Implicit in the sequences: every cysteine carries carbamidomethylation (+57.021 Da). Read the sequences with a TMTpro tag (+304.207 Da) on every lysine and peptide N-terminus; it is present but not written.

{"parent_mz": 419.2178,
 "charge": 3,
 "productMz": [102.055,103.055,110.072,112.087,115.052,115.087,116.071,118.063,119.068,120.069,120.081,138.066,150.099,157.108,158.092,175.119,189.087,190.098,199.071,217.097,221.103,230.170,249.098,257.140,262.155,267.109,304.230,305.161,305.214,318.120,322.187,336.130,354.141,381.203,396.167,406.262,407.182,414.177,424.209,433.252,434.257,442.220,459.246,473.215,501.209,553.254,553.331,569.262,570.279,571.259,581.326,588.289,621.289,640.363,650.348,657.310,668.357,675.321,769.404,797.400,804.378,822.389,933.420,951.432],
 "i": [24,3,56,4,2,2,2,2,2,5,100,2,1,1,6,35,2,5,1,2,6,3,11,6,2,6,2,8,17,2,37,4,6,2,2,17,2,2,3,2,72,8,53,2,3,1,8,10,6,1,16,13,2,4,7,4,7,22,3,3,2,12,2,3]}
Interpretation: EFSEHFR
Confidence in the match: very high
Other contenders: n/a
Molecular formula: C51[13C]7H83N13[15N]2O16
Error: -0.2 ppm
Intensity explained: 88%
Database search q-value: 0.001
From protein: Endothelin-converting enzyme 1 (ECE1, P42892)
Position in protein: 748-754
Protein's organism: Homo sapiens
Order not fixed by the main ion series: none
Peaks accounted for:
imm(E)	102.06
imm(H)	110.07
imm(R-NH3)	112.09
imm(F)	120.08
y1-H2O	157.11
y1-NH3	158.09
y1	175.12
EH-H2O internal	249.10
EH internal	267.11
y2-NH3	305.16
tag ion	305.21
y2	322.19
SEH-H2O internal	336.13
SEH internal	354.14
EHF-H2O internal	396.17
a1	406.26
EHF internal	414.18
b1	434.26
y3-NH3	442.22
y3	459.25
FSEH internal	501.21
a2	553.33
y4-H2O	570.28
y4-NH3	571.26
b2	581.33
y4	588.29
a3	640.36
b3-H2O	650.35
y5-H2O	657.31
b3	668.36
y5	675.32
a4	769.40
b4	797.40
y6-H2O	804.38
y6	822.39

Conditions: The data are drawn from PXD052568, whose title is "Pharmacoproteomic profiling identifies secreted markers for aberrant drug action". Sample: Homo sapiens. Recorded for this sample: strain: HepaRG. Enzyme used for proteolysis: trypsin.